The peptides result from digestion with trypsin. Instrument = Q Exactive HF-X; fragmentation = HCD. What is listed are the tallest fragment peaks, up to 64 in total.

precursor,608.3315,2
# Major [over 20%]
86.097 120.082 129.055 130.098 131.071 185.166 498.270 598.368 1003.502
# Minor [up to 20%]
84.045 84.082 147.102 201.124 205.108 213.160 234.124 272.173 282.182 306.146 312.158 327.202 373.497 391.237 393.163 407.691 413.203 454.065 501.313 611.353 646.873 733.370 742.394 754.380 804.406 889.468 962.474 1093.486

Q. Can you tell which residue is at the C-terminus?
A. Arginine, R.

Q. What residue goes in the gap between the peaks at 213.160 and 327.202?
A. The interval measures 114.042 and matches asparagine (N), residue mass 114.043.

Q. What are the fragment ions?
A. y2 272.173, y4 498.270, y5 611.353, y6 742.394, y7 889.468, y8 1003.502, b2 213.160, b3 327.202, a2 185.166, int. NFM 393.163, E-H2O immonium 84.045, L/I immonium 86.097, F immonium 120.082

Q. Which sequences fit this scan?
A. LVNFMLPEPR [very high, 99%]

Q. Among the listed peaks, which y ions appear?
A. y2, y4, y5, y6, y7 and y8.

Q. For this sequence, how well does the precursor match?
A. The computed m/z is 608.3314; the error is therefore +0.2 ppm.

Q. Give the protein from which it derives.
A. AATF leucine zipper-containing domain-containing protein (PF3D7_1202700, Q8I618), residues 376 to 385.

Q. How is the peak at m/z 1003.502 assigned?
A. m/z 1003.502 is y8: the last 8 residues (NFMLPEPR), charge 1+.